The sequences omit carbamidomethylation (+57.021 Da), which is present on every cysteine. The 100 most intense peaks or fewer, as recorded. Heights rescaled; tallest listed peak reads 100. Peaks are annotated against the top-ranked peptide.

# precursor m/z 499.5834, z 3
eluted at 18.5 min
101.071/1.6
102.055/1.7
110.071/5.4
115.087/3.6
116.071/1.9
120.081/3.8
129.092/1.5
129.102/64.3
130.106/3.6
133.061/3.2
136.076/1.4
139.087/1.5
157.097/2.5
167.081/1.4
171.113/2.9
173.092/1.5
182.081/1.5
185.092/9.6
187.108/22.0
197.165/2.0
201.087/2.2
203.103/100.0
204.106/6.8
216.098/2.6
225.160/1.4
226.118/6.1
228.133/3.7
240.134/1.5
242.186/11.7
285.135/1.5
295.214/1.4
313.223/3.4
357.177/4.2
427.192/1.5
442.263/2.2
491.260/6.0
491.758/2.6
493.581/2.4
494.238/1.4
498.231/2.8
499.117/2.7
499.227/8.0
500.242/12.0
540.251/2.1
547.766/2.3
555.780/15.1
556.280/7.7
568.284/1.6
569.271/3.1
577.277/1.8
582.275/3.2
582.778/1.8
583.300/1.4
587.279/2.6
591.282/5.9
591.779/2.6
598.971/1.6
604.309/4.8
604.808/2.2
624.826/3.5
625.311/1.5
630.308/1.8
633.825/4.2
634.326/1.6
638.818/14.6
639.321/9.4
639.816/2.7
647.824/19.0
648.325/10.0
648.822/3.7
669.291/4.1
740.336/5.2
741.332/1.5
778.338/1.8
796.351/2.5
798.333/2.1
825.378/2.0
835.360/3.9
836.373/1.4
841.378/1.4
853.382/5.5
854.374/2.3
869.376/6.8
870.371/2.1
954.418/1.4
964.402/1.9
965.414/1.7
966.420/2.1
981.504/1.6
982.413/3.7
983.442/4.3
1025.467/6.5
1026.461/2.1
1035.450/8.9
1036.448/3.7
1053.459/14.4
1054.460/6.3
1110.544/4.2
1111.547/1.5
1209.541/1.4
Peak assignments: 102.055 [imm(E)], 173.092 [AE-CO internal], 185.092 [y2-H2O], 201.087 [AE internal], 203.103 [y2], 204.106 [y2 13C], 225.160 [b2-NH3], 242.186 [b2], 295.214 [b3-H2O], 313.223 [b3], 442.263 [b4], 491.260 [b10++], 491.758 [b10++ 13C], 493.581 [precursor-H2O+++], 555.780 [b11++], 556.280 [b11++ 13C], 604.309 [b12++], 604.808 [b12++ 13C], 638.818 [b13-H2O++], 639.321 [b13-H2O++ 13C], 647.824 [b13++], 648.325 [b13++ 13C], 648.822 [b13++ 13C2], 981.504 [b10], 1110.544 [b11], 1111.547 [b11 13C]
Suggested sequence: LKAEGPGRGDEPSPS (99%)
Precursor mass error: +1.1 ppm
Share of listed intensity explained: 44%
Backbone bonds with an ion: 7 of 14
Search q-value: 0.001
Source protein: ATPase family AAA domain-containing protein 3A (ATAD3A, Q9NVI7)
Position in protein: 572-586
Precursor neutral mass: 1495.728 Da

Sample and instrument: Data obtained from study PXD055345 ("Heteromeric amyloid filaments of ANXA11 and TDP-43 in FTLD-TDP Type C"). Sample origin: Homo sapiens. Conditions of this sample: material: prefrontal cortex, sarkosyl-insoluble filament extract; clinical group: FTLD-TDP type C; extract: sarkosyl-insoluble, chymotrypsin digest; fraction: 1. Digestion of the proteins employed chymotrypsin. Instrument = Q Exactive Plus; fragmentation = HCD.